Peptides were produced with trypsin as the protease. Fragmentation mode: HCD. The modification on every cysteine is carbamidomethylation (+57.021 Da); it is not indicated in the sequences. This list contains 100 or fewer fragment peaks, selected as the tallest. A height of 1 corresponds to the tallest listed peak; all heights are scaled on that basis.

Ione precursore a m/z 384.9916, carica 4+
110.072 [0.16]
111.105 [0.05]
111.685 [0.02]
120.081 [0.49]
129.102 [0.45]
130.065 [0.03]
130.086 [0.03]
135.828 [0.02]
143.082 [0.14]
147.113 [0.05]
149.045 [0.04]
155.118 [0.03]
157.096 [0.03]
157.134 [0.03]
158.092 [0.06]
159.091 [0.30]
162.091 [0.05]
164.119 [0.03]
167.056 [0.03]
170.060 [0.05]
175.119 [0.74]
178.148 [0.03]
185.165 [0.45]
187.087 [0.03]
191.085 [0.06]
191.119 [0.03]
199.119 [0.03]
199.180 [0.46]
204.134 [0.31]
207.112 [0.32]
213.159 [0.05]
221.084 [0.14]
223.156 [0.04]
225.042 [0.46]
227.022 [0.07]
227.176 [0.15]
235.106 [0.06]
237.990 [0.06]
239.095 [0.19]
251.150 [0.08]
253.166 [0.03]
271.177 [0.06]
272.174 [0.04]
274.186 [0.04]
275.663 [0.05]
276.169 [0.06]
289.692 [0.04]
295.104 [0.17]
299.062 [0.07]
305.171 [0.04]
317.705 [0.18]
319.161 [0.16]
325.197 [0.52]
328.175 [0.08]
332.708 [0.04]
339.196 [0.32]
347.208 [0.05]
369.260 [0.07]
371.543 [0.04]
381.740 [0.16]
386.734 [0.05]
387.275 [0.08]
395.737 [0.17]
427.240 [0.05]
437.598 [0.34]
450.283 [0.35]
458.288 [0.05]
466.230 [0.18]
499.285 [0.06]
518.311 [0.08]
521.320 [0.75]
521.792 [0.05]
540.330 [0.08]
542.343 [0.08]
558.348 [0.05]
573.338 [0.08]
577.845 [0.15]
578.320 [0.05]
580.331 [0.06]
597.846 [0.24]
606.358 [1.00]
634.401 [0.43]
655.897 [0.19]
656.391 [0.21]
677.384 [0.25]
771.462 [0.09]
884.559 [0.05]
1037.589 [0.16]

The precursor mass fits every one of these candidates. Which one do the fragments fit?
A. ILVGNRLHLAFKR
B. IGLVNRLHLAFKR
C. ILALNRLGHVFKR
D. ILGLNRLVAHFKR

A, ILVGNRLHLAFKR. Totals of matched b and y ions: 12 for A, 8 for B, 5 for C and 5 for D.

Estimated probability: 0.99
What each peak is: {"y10^2+": 606.358, "y4": 521.320, "y1": 175.119, "immonium F": 120.081, "a2": 199.180, "VG-CO internal": 129.102, "LV-CO internal": 185.165, "y5": 634.401, "y3": 450.283, "y11^3+": 437.598, "y10-NH3^2+": 597.846, "y11^2+": 655.897, "y5^2+": 317.705, "immonium H": 110.072, "y9^2+": 577.845, "b2": 227.176, "y6": 771.462, "LH internal": 251.150, "GNR internal": 328.175, "FK internal": 276.169, "y1-NH3": 158.092, "y7": 884.559, "LV internal": 213.159, "VGNR internal": 427.240, "AFK internal": 347.208, "LH-CO internal": 223.156, "VG internal": 157.096}